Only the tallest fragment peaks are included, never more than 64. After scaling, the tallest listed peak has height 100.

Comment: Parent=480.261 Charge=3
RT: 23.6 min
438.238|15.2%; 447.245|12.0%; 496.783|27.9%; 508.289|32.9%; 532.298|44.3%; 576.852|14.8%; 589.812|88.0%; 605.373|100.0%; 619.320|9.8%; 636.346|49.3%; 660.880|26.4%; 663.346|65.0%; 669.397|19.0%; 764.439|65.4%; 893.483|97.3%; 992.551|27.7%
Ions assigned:
508.289	y4
636.346	y5 +Q
764.439	y6 +K
893.483	y7 +E
447.245	y7^2+
992.551	y8 +V
496.783	y8^2+
532.298	y9^2+ +A
589.812	y10^2+ +D
663.346	y11^2+ +F
619.320	y5-17
438.238	y7-18^2+
Matches:
* LFDAVEKQYGIR: firm
Modified residues: none | Monoisotopic mass: 1437.7616 Da | Explained intensity: 77% | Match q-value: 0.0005 | Order taken from the database: Y9-R12

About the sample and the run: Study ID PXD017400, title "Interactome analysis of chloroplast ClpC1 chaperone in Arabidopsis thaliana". Origin (species): Arabidopsis thaliana. Recorded for this sample: material: rosette leaf, StrepTactin affinity eluate. Proteins were cut into peptides with trypsin. Instrument = Q Exactive.